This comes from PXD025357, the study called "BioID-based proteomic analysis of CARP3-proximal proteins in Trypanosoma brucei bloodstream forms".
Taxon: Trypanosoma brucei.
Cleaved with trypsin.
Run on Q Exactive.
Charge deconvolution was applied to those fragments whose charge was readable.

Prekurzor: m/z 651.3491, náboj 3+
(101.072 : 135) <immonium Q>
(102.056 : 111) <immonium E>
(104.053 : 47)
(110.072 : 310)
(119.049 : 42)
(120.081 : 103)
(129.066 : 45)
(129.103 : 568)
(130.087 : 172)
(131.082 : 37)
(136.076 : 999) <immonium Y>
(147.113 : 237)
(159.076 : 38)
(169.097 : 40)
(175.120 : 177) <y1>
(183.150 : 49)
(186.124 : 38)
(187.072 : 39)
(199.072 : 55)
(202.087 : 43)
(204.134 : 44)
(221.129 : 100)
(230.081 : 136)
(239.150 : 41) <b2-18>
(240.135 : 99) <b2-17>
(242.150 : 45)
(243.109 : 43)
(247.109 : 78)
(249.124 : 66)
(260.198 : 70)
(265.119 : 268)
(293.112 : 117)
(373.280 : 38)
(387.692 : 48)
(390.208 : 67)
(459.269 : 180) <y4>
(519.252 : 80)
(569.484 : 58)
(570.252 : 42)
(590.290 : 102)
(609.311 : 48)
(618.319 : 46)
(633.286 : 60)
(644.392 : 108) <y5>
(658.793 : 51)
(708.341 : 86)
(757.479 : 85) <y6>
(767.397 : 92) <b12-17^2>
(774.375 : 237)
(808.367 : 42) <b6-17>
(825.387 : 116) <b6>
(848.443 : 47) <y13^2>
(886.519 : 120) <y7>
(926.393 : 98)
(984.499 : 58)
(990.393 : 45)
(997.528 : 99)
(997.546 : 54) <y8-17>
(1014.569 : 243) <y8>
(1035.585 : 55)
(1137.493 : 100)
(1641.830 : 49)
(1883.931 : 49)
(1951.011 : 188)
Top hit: KQYYNQIQELK[Carbamidomethyl]GNIR
Reliability: fair, 75%
Measured neutral mass: 1951.025 Da